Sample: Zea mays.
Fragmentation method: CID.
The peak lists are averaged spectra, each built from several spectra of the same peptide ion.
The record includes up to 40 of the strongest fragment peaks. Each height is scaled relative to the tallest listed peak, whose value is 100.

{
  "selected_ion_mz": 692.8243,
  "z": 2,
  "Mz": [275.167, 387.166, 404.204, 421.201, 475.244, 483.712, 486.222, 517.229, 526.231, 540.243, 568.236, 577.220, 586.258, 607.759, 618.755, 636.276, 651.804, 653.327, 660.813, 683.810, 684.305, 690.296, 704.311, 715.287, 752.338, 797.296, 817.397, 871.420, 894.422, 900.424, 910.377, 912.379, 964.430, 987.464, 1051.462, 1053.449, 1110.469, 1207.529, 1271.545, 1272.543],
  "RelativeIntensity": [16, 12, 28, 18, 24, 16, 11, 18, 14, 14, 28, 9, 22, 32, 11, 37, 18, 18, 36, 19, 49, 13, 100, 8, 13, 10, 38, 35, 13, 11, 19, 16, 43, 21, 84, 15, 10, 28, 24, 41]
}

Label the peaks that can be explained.
ion	m/z
y2	275.17
y3	404.20
b4	421.20
y4	475.24
y9-H2O++	517.23
y9++	526.23
a5	540.24
b5	568.24
y10++	607.76
y11++	636.28
parent-CH4SO++	660.81
parent-H2O++	683.81
parent-NH3++	684.31
y6	704.31
y7	817.40
y8-CH4SO	900.42
b8	910.38
y8	964.43
y9-CH4SO	987.46
y9	1051.46
b10	1110.47
y11-CH4SO	1207.53
y11	1271.55

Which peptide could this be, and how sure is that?
IGYSM(+15.99)INDAEQK 99%

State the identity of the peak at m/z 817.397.
Peak m/z 817.397 -> y7: the last 7 residues (INDAEQK), charge 1+.